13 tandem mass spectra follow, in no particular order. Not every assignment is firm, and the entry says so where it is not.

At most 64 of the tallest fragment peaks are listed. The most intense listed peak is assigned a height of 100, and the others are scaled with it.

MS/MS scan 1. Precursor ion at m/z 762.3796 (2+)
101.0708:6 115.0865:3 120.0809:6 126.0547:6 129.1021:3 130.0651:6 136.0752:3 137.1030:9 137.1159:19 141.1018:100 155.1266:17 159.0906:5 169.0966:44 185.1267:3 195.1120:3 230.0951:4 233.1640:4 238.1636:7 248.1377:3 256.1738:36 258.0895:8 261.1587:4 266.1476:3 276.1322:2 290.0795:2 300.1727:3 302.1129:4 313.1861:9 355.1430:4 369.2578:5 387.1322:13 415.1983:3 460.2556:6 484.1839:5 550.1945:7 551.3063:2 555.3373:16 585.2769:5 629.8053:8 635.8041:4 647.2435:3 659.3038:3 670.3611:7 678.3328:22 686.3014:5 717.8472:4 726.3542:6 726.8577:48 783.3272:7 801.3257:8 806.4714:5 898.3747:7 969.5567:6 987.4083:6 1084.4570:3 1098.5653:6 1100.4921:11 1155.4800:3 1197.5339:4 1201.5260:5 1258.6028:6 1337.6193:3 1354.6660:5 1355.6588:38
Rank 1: APPC[Carbamidomethyl]EYK[Label:13C(6)15N(2)]DWLTK[Label:13C(6)15N(2)] [firm, 99%]
Peaks accounted for:
imm. Y	136.0752
y1-H2O	137.1159
a2	141.1018
y1	155.1266
imm. W	159.0906
b2	169.0966
internal PP	195.1120
internal PC[Carbamidomethyl]-CO	230.0951
y2-H2O	238.1636
b3-H2O	248.1377
y2	256.1738
internal PC[Carbamidomethyl]	258.0895
b3	266.1476
internal C[Carbamidomethyl]E	290.0795
internal DW	302.1129
internal PPC[Carbamidomethyl]	355.1430
y3	369.2578
internal PC[Carbamidomethyl]E	387.1322
internal DWL	415.1983
internal PPC[Carbamidomethyl]E	484.1839
internal PC[Carbamidomethyl]EY	550.1945
internal K[Label:13C(6)15N(2)]DWL	551.3063
y4	555.3373
y9++	629.8053
internal PPC[Carbamidomethyl]EY	647.2435
y5	670.3611
y10++	678.3328
internal PC[Carbamidomethyl]EYK[Label:13C(6)15N(2)]	686.3014
y11-H2O++	717.8472
y11++	726.8577
internal PC[Carbamidomethyl]EYK[Label:13C(6)15N(2)]D	801.3257
y6	806.4714
y8	1098.5653
y9	1258.6028
y10	1355.6588

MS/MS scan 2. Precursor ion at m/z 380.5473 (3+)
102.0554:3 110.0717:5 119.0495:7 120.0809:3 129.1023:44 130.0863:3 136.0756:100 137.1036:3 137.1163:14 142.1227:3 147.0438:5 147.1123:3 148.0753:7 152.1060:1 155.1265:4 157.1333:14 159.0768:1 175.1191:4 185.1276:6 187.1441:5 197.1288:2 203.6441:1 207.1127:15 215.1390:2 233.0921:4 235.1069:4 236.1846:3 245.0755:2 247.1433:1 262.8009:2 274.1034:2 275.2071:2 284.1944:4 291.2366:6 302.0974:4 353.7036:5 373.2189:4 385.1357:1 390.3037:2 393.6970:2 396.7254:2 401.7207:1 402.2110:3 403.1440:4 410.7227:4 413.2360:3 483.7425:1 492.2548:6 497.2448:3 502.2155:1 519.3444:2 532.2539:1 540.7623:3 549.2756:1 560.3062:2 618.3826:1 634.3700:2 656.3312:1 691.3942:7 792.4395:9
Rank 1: YALTGDEVK[Label:13C(6)15N(2)]K[Label:13C(6)15N(2)] [firm, 98%]
Peaks accounted for:
imm. E	102.0554
imm. Y	136.0756
y1-H2O	137.1163
y1	155.1265
internal AL-CO	157.1333
internal TG	159.0768
internal AL	185.1276
y3-NH3++	187.1441
internal LT-H2O	197.1288
a2	207.1127
internal LT	215.1390
b2	235.1069
internal VK[Label:13C(6)15N(2)]	236.1846
internal DE	245.0755
internal TGD	274.1034
y2	291.2366
internal GDE	302.0974
y3	390.3037
y7++	396.7254
internal TGDE	403.1440
y4	519.3444
y5	634.3700
y6	691.3942
y7	792.4395

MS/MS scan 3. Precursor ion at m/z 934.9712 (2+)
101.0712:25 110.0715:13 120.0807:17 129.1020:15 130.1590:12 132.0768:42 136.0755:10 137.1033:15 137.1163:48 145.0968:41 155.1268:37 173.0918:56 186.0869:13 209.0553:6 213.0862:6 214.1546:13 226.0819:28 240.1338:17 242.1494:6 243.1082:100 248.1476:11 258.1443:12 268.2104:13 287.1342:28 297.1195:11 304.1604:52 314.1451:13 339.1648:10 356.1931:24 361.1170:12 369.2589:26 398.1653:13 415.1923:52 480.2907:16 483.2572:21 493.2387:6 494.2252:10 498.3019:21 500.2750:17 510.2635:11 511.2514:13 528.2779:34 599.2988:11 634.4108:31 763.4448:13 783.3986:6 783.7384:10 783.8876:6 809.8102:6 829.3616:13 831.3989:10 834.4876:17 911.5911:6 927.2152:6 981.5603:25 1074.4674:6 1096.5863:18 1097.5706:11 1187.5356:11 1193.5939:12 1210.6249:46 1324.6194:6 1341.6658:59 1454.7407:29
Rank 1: TANQLMNDFAEK[Label:13C(6)15N(2)]ETLK[Label:13C(6)15N(2)] [firm, 99%]
Peaks accounted for:
imm. Q	101.0712
imm. F	120.0807
y1-H2O	137.1163
a2	145.0968
y1	155.1268
b2	173.0918
internal AN	186.0869
internal QL-CO	214.1546
internal QL	242.1494
internal NQ	243.1082
y2	268.2104
b3	287.1342
internal ANQ	314.1451
internal NQL	356.1931
internal MND	361.1170
y3	369.2589
b4-NH3	398.1653
b4	415.1923
y4-H2O	480.2907
y4	498.3019
b5-H2O	510.2635
b5-NH3	511.2514
b5	528.2779
y5	634.4108
y6	763.4448
y13-NH3++	783.3986
y7	834.4876
y8	981.5603
y9	1096.5863
y10-NH3	1193.5939
y10	1210.6249
y11	1341.6658
y12	1454.7407

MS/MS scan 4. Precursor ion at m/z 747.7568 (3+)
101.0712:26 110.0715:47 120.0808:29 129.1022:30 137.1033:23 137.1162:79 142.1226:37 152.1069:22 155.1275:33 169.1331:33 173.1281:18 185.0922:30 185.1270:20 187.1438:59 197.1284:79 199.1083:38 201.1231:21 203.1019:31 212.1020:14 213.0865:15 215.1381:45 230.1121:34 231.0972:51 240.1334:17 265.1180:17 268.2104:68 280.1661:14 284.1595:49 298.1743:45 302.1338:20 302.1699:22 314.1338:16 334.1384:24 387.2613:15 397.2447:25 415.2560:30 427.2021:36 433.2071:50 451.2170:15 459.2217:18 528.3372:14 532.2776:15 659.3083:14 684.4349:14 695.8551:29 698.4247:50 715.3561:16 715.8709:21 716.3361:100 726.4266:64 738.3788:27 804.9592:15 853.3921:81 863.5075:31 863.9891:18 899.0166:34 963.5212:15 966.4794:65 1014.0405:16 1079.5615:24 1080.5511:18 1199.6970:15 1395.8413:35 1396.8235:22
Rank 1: LTTEATQTPVSNK[Label:13C(6)15N(2)]K[Label:13C(6)15N(2)]PVFDLK[Label:13C(6)15N(2)] [good, 90%]
Peaks accounted for:
imm. Q	101.0712
imm. F	120.0808
y1-H2O	137.1162
y1	155.1275
a2	187.1438
b2-H2O	197.1284
b2	215.1381
y2	268.2104
internal PVS	284.1595
b3-H2O	298.1743
internal TEA	302.1338
internal PVFD	459.2217
y12++	698.4247
y6	726.4266
y15++	863.5075
y16++	899.0166
y12	1395.8413

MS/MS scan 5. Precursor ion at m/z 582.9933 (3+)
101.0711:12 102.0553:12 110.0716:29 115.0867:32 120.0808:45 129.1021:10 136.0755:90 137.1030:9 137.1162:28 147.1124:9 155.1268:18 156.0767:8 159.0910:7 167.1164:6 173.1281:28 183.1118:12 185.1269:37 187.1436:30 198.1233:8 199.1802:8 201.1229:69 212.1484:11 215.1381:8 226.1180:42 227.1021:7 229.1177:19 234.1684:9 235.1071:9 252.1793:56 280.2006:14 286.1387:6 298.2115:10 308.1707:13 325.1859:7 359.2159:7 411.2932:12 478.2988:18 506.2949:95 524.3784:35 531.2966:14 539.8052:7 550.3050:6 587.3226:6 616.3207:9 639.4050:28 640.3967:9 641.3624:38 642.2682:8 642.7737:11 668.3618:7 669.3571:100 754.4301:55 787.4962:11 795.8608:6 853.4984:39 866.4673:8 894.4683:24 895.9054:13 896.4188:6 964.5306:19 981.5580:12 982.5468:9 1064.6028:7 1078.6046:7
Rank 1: R[Label:13C(6)15N(4)]LPEYPQVDDLLLR[Label:13C(6)15N(4)] [firm, 99%]
Peaks accounted for:
imm. Q	101.0711
imm. E	102.0553
imm. Y	136.0755
y1-H2O	167.1164
y1	185.1269
internal PQ-CO	198.1233
internal DL-CO	201.1229
internal PQ	226.1180
internal PE	227.1021
internal DL	229.1177
b2	280.2006
y2	298.2115
internal PQV	325.1859
y3	411.2932
a4	478.2988
b4	506.2949
y4	524.3784
y9-NH3++	531.2966
y9++	539.8052
y5	639.4050
a5	641.3624
b5	669.3571
y6	754.4301
y7	853.4984
b7	894.4683
y8-NH3	964.5306
y8	981.5580
y9	1078.6046

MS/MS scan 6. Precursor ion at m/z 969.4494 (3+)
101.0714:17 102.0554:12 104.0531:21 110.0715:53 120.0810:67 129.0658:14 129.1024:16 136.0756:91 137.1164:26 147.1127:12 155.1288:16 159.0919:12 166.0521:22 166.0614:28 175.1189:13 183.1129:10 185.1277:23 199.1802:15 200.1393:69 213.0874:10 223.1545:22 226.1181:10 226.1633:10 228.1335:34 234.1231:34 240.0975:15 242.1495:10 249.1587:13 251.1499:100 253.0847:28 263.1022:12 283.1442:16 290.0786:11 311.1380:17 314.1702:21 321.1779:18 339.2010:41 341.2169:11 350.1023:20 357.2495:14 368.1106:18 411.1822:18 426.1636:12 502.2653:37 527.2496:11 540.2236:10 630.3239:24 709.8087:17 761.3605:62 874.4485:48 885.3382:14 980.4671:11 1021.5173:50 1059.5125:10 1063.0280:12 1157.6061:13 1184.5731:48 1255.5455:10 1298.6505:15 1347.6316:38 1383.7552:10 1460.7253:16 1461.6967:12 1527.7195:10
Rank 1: IHC[Carbamidomethyl]ETDEK[Label:13C(6)15N(2)]DFYLYYFLMQYPGR[Label:13C(6)15N(4)] [firm, 99%]
Peaks accounted for:
imm. Q	101.0714
imm. E	102.0554
imm. M	104.0531
imm. H	110.0715
imm. F	120.0810
imm. Y	136.0756
y1	185.1277
a2	223.1545
y2	242.1495
b2	251.1499
internal DF	263.1022
internal FY-CO	283.1442
internal C[Carbamidomethyl]E	290.0786
internal FY	311.1380
y3	339.2010
b3	411.1822
internal DFY	426.1636
y4	502.2653
b4	540.2236
y5	630.3239
y6	761.3605
y7	874.4485
b7	885.3382
y8	1021.5173
y9	1184.5731
y10	1347.6316
y11	1460.7253

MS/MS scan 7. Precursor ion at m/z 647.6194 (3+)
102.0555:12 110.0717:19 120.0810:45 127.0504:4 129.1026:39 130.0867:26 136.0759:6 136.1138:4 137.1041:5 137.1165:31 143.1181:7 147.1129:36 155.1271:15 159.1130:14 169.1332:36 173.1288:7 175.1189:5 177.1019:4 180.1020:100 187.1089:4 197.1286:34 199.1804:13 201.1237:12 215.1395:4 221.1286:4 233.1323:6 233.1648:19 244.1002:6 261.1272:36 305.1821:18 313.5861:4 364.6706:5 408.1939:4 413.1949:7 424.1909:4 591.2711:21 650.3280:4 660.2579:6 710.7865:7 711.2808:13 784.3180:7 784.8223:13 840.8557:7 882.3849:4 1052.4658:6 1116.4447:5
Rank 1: IM[Oxidation]LFTNEDNPHGNDSAK and a sodium ion in place of a proton (+21.982 Da), position not fixed by the fragments [good, 90%]
Peaks accounted for:
imm. H	110.0717
imm. F	120.0810
y1-H2O	129.1026
y1-NH3	130.0867
y1	147.1129
b2-CH4SO	197.1286
y2-NH3	201.1237
a2	233.1323
b2	261.1272
y3	305.1821
y7++	364.6706
internal M[Oxidation]LF	408.1939
y8++	413.1949
y6	591.2711
y12++	660.2579
y13++	710.7865
y14++	784.3180
y14++ isotope	784.8223
y15++	840.8557
b9-CH4SO	1052.4658
b9	1116.4447

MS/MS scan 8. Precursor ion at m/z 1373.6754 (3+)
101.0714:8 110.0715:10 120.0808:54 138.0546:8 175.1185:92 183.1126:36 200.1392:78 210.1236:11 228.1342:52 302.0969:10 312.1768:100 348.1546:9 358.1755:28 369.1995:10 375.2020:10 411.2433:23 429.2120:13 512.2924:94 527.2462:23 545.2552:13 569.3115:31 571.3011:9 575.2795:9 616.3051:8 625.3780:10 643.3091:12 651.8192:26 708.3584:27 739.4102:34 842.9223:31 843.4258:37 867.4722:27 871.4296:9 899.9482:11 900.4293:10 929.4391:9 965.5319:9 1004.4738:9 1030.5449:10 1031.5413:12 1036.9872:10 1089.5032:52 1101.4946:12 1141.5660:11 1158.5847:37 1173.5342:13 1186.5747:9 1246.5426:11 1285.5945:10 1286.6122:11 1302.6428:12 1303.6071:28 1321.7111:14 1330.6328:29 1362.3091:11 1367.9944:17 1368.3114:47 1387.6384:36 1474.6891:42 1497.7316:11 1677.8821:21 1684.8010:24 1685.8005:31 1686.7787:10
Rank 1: QVFAENKD[Carbamidomethyl]EIALVLFGTDGTDNPLSGGDQYQNITVHR [speculative, 25%] or QVFAENKDE[Carbamidomethyl]IALVLFGTDGTDNPLSGGDQYQNITVHR [speculative, 25%] or QVFAENK[Carbamidomethyl]DEIALVLFGTDGTDNPLSGGDQYQNITVHR [speculative, 15%] or none of these [speculative, 35%]
Peaks accounted for under the best match:
a1	101.0714
imm. H	110.0715
imm. F	120.0808
y1	175.1185
a2	200.1392
b2-H2O	210.1236
b2	228.1342
internal D[Carbamidomethyl]E	302.0969
y2	312.1768
internal FAE	348.1546
b3-NH3	358.1755
b3	375.2020
y3	411.2433
b4-NH3	429.2120
y4	512.2924
internal PLSGGD	527.2462
y9-NH3++	571.3011
b5	575.2795
b10++	616.3051
y5	625.3780
b11-NH3++	643.3091
b11++	651.8192
b12++	708.3584
y6	739.4102
y15++	842.9223
y15++ isotope	843.4258
y7	867.4722
y16++	899.9482
y8	1030.5449
b9-NH3	1101.4946
y9-NH3	1141.5660
y9	1158.5847
b11-NH3	1285.5945
b11	1302.6428
y11	1330.6328
p-NH3+++	1367.9944
y13	1474.6891
b13-NH3	1497.7316

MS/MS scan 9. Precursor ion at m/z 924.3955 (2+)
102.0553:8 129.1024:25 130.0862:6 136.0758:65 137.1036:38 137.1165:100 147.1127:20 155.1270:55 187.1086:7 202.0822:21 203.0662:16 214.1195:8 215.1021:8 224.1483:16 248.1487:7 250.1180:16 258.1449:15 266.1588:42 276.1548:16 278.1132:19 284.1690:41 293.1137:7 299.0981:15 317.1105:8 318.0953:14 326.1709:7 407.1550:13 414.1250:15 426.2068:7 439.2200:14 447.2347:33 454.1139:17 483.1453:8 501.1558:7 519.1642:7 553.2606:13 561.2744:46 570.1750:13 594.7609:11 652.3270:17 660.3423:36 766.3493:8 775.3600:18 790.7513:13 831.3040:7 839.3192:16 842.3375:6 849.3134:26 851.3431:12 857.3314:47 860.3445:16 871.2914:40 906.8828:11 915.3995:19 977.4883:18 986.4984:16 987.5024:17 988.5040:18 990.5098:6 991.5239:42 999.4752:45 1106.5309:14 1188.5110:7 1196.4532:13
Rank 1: GGSDDSSKDPIDVNYEK with a sodium ion in place of a proton (+21.982 Da); the site is not settled [good, 90%]
Peaks accounted for:
imm. E	102.0553
y1-H2O	129.1024
y1-NH3	130.0862
imm. Y	136.0758
y1	147.1127
b3	202.0822
y2-H2O	258.1449
y2	276.1548
b4-H2O	299.0981
b4	317.1105
internal SDD	318.0953
internal DPI	326.1709
internal NYE	407.1550
b5-H2O	414.1250
y3	439.2200
b6-H2O	501.1558
b6	519.1642
y4	553.2606
y5	652.3270
y13++	766.3493
b9-H2O	831.3040
b16-H2O++	842.3375
b9	849.3134
b16++	851.3431
p-H2O++	915.3995
y8	999.4752
b12	1196.4532

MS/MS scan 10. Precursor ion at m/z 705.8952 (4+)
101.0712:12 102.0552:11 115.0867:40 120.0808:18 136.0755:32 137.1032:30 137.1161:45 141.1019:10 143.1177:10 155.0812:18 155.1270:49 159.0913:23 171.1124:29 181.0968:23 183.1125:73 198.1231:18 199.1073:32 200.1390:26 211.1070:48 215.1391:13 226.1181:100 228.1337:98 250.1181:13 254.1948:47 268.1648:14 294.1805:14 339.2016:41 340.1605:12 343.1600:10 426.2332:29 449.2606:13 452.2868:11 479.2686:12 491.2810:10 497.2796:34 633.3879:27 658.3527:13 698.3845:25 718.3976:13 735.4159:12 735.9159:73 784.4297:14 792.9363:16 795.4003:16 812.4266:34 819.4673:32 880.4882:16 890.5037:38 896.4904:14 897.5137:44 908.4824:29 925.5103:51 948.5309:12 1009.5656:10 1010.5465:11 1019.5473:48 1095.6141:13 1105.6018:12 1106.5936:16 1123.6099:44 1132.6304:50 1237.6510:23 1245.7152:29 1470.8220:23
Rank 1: LNYTR[Label:13C(6)15N(4)]PGLPTLNPQLLEAWK[Label:13C(6)15N(2)]NEVK[Label:13C(6)15N(2)] [firm, 99%]
Peaks accounted for:
imm. Q	101.0712
imm. E	102.0552
imm. Y	136.0755
y1-H2O	137.1161
internal GL-CO	143.1177
internal PG	155.0812
y1	155.1270
imm. W	159.0913
internal GL	171.1124
internal PT-H2O	181.0968
internal PQ-CO	198.1231
internal PT	199.1073
a2	200.1390
b2-NH3	211.1070
internal TL	215.1391
internal PQ	226.1181
b2	228.1337
y2	254.1948
internal TR[Label:13C(6)15N(4)]	268.1648
internal PQL	339.2016
internal NPQ	340.1605
internal NEV	343.1600
internal PTLN	426.2332
internal PQLL	452.2868
y4-H2O	479.2686
y4	497.2796
y5	633.3879
b5	658.3527
y12++	735.9159
y13-NH3++	784.4297
y13++	792.9363
b7-NH3	795.4003
b7	812.4266
y6	819.4673
y7	890.5037
a8	897.5137
b8-NH3	908.4824
b8	925.5103
y16++	948.5309
y8	1019.5473
a10	1095.6141
b10-H2O	1105.6018
b10-NH3	1106.5936
b10	1123.6099
y9	1132.6304
y10	1245.7152
y12	1470.8220

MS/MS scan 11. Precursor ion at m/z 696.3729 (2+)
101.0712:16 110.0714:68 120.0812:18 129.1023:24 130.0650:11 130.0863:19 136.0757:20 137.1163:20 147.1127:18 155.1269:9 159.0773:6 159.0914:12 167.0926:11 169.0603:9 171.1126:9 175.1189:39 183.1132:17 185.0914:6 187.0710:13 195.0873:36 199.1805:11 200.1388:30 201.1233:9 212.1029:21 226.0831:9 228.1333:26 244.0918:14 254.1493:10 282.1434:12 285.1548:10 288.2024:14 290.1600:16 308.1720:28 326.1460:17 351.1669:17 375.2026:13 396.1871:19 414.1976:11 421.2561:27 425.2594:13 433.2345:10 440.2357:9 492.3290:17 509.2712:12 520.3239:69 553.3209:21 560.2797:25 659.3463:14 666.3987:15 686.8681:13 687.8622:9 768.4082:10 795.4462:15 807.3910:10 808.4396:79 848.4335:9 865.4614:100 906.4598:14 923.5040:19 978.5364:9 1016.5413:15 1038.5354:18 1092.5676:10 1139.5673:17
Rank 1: EGLNLPSQLAH[Carbamidomethyl]R [fair, 75%] or none of these [speculative, 25%]
Peaks accounted for:
imm. Q	101.0712
imm. H	110.0714
a2	159.0773
b2-H2O	169.0603
y1	175.1189
b2	187.0710
b3-H2O	282.1434
internal GLN	285.1548
b4-H2O	396.1871
b4	414.1976
y7++	433.2345
y3	440.2357
b5-H2O	509.2712
y4	553.3209
p-NH3++	687.8622
y6	768.4082
y7-NH3	848.4335
y7	865.4614

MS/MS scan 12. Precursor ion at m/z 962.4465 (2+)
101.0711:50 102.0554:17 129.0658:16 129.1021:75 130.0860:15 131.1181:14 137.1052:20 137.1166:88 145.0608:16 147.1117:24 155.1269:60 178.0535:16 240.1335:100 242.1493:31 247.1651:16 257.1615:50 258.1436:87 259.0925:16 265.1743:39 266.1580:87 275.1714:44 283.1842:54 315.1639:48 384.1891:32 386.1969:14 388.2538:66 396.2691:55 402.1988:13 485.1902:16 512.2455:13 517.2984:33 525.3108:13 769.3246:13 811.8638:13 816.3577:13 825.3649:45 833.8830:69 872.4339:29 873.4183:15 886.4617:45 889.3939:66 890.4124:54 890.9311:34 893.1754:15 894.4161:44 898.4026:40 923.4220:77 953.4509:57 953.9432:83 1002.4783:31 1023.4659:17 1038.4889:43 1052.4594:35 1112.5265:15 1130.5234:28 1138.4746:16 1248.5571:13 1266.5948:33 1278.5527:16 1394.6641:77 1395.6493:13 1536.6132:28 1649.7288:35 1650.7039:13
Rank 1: GSLGSQGAKDEPEEELQK plus a sodium ion in place of a proton (+21.982 Da), site not determined [good, 90%]
Peaks accounted for:
imm. Q	101.0711
imm. E	102.0554
internal GA	129.0658
y1-H2O	129.1021
y1-NH3	130.0860
b2	145.0608
y1	147.1117
b3-H2O	240.1335
internal LQ	242.1493
y2-H2O	257.1615
b3	258.1436
internal EE	259.0925
y2	275.1714
b4	315.1639
b5-H2O	384.1891
y3	388.2538
b5	402.1988
internal EPEE	485.1902
b6-H2O	512.2455
y4	517.2984
b16-H2O++	816.3577
b16++	825.3649
y15++	833.8830
y7	872.4339
b17++	889.3939
y16++	890.4124
b10	923.4220
p-H2O++	953.4509
p-NH3++	953.9432
b11	1052.4594
y9	1138.4746
y10-H2O	1248.5571
y10	1266.5948
b13	1278.5527
y12	1394.6641
b15	1536.6132
b16	1649.7288

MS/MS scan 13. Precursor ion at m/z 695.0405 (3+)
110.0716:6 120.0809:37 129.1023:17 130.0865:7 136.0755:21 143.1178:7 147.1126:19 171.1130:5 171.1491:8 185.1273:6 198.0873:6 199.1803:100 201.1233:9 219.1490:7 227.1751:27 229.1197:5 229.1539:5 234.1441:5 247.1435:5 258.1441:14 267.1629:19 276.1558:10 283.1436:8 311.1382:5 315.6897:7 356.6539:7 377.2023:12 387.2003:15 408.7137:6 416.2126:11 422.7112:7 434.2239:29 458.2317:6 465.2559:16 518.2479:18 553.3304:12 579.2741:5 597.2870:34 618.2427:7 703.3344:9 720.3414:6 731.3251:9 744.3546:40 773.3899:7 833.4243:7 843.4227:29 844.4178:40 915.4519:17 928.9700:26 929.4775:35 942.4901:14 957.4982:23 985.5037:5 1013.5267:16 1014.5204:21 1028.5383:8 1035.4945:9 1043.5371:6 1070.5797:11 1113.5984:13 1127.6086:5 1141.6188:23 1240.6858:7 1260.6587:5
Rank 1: IISSD[Carbamidomethyl]RDLLAVVFYGTEK [speculative, 35%] or IISSDRD[Carbamidomethyl]LLAVVFYGTEK [speculative, 35%] or none of these [speculative, 30%]
Peaks accounted for under the best match:
imm. F	120.0809
y1-H2O	129.1023
y1-NH3	130.0865
imm. Y	136.0755
internal AV-CO	143.1178
y1	147.1126
internal AV	171.1130
internal LA	185.1273
a2	199.1803
internal IS	201.1233
internal VF-CO	219.1490
b2	227.1751
internal DL	229.1197
internal VF	247.1435
y2-H2O	258.1441
y2	276.1558
internal FY-CO	283.1436
internal FY	311.1382
y3	377.2023
y4-H2O	416.2126
b7++	422.7112
y4	434.2239
y5-H2O	579.2741
y5	597.2870
y6	744.3546
y14-NH3++	833.4243
y7	843.4227
b7	844.4178
y16++	928.9700
y16++ isotope	929.4775
y8	942.4901
b8	957.4982
y9	1013.5267
b9	1070.5797
b10	1141.6188
b11	1240.6858

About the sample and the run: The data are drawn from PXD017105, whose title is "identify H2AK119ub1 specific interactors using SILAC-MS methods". The sample originates from Homo sapiens. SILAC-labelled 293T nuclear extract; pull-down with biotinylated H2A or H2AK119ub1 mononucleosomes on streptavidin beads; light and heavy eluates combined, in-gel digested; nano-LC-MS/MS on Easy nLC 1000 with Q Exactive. Experimental condition: strain: HEK293T; material: nuclear extract pull-down; extract: mononucleosome pull-down, in-gel digest; bait: H2AK119ub1 mononucleosome and unmodified H2A mononucleosome mixed. Enzyme: trypsin. MS2 spectra: HCD, acquired on Q Exactive.